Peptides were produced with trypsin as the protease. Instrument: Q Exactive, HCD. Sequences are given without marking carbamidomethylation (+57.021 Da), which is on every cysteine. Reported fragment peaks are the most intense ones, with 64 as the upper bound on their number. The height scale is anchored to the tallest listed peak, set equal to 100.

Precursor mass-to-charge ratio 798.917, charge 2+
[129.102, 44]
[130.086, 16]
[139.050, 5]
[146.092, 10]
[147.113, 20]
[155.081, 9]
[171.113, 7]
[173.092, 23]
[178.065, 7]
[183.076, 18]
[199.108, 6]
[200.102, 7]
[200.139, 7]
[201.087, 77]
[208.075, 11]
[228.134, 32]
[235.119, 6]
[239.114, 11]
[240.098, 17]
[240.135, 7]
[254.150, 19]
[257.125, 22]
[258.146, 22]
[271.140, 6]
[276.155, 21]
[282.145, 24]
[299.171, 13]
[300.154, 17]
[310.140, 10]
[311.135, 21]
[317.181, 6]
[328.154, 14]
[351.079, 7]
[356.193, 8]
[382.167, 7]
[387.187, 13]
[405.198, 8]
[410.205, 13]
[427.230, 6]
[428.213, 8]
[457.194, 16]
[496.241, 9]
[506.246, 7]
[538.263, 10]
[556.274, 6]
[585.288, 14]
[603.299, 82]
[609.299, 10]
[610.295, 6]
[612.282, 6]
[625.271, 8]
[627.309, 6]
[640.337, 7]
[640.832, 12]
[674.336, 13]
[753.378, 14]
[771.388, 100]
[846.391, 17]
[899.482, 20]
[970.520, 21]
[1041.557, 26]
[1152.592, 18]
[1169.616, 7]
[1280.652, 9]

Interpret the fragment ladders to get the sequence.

Taking the precursor at m/z 798.917 with its charge of 2+, we get a neutral mass of 1595.819 Da.

The y-ion series, read from the C-terminus, with a start of 19.018 (water plus a proton):
y1 147.113: +128.095 = K
y2 276.155: +129.042 = E
y3 405.198: +129.043 = E
y4 506.246: +101.048 = T
y5 603.299: +97.053 = P
y6 674.336: +71.037 = A
y7 771.388: +97.052 = P
y8 899.482: +128.094 = K
y9 970.520: +71.038 = A
y10 1041.557: +71.037 = A
y11 1169.616: +128.059 = Q
MH+ - last y ion: 427.21 = a gap of unknown composition

From the N-terminus, the b series, with one proton (1.007) as its origin:
b2 201.087: +200.080 = tentatively A + E, order unknown
b3 300.154: +99.067 = V
b4 428.213: +128.059 = Q
b5 556.274: +128.061 = Q
b6 627.309: +71.035 = A

That gives [200.080 Da]VQQAAKPAPTEEK; these steps do not settle the rest.

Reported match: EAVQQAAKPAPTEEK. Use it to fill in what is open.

200.080 = EA (calculated 200.080)
Calculated mass 1595.816 Da; observed 1595.819 Da.

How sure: 0.99
Matched peaks: 771.39 [y7], 603.30 [y5], 201.09 [b2], 129.10 [y1-H2O], 228.13 [int(VQ)], 1041.56 [y10], 282.15 [b3-H2O], 173.09 [a2], 257.13 [int(QQ)], 258.15 [y2-H2O], 970.52 [y9], 276.16 [y2], 899.48 [y8], 147.11 [y1], 183.08 [b2-H2O], 1152.59 [y11-NH3], 300.15 [b3], 457.19 [int(PTEE)], 130.09 [y1-NH3], 585.29 [y5-H2O], 753.38 [y7-H2O], 299.17 [int(AVQ)], 387.19 [y3-H2O], 410.21 [b4-H2O], 674.34 [y6], 640.83 [y12-NH3²⁺], 538.26 [b5-H2O], 609.30 [b6-H2O], 1280.65 [y12-NH3], 496.24 [int(PAPTE)], 356.19 [int(VQQ)], 428.21 [b4], 405.20 [y3], 1169.62 [y11], 200.14 [int(AK)], 171.11 [int(AV)], 506.25 [y4], 200.10 [int(QA)], 640.34 [y12-H2O²⁺], 627.31 [b6], 199.11 [int(PT)], 271.14 [int(QAA)], 427.23 [int(AVQQ)], 556.27 [b5]